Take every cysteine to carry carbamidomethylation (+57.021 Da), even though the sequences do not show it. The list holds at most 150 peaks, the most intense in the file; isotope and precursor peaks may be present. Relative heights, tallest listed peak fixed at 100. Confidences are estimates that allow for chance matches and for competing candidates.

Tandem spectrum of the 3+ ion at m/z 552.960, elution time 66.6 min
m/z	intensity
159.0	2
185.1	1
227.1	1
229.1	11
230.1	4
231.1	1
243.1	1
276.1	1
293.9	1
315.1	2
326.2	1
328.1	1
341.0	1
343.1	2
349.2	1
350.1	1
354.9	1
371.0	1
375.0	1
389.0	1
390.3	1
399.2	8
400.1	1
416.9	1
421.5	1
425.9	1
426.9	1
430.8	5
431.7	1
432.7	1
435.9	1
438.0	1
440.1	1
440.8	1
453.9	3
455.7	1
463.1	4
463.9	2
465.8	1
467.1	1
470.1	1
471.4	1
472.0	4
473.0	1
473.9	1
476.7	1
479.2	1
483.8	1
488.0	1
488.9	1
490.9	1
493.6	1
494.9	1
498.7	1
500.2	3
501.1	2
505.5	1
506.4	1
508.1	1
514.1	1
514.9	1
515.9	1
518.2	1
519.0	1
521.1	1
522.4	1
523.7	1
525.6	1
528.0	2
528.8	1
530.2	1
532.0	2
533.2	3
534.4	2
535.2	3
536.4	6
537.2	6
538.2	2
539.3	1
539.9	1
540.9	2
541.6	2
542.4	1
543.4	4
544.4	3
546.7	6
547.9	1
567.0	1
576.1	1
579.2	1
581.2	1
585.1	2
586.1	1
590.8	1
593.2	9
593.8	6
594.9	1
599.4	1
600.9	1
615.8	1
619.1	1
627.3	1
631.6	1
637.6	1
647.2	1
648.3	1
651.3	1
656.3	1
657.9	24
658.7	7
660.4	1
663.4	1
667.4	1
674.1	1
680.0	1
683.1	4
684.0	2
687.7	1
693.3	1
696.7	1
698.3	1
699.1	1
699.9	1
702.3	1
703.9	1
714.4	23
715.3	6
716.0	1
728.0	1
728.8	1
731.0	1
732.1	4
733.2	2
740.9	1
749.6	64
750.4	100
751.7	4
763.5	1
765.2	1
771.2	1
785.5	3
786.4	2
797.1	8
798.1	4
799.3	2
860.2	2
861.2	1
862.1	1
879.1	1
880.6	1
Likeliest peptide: SAALEIFKPFDGSFK, 0.99
Calculated mass: 1655.8559 Da
Cleavages seen: 8 of 14
Interpreted peaks:
159.0	b2
343.1	b4
399.2	y7(2+)
430.8	b8(2+)
463.1	y8(2+)
472.0	b5
473.0	b5 M+1
585.1	b6
586.1	b6 M+1
593.2	y10(2+)
657.9	y11(2+)
683.1	y6-NH3
684.0	y6-NH3 M+1
714.4	y12(2+)
732.1	b7
733.2	b7 M+1
750.4	y13(2+)
785.5	y14(2+)
797.1	y7
798.1	y7 M+1

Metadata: Digestion: trypsin. These are CID spectra. Low-resolution MS/MS; allow 0.5 m/z on fragment masses.